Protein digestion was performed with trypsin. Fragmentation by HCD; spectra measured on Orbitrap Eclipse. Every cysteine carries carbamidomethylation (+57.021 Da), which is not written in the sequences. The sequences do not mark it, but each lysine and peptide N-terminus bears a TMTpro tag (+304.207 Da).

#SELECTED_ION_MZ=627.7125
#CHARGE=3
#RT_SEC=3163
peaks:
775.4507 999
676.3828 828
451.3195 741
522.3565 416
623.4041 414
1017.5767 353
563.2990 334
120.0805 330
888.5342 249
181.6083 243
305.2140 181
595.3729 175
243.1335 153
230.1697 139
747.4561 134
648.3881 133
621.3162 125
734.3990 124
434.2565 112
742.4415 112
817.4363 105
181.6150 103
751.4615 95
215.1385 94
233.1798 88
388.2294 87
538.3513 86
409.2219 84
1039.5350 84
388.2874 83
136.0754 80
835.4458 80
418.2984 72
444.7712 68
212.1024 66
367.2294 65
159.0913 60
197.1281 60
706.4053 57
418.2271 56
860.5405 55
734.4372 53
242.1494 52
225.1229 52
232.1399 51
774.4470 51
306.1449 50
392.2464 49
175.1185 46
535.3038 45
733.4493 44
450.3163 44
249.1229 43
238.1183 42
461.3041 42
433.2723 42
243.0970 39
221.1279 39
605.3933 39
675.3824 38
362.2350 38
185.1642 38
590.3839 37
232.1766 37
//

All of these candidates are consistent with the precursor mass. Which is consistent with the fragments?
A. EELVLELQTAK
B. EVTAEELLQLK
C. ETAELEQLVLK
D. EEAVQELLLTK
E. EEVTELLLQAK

Best fit: A
Matched b and y ions by option: 10 for A, 2 for B, 3 for C, 3 for D and 4 for E.

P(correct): 0.99
Fragment annotation: 775.4507 -> b4; 676.3828 -> b3; 451.3195 -> y1; 522.3565 -> y2; 623.4041 -> y3; 1017.5767 -> b6; 563.2990 -> b2; 888.5342 -> b5; 305.2140 -> tag ion; 243.1335 -> int. EL; 747.4561 -> a4; 648.3881 -> a3; 434.2565 -> b1; 751.4615 -> y4; 215.1385 -> int. EL-CO; 367.2294 -> y4-H2O²⁺; 860.5405 -> a5; 734.4372 -> y4-NH3; 242.1494 -> int. LQ; 225.1229 -> int. EL-H2O; 535.3038 -> a2; 733.4493 -> y4-H2O; 605.3933 -> y3-H2O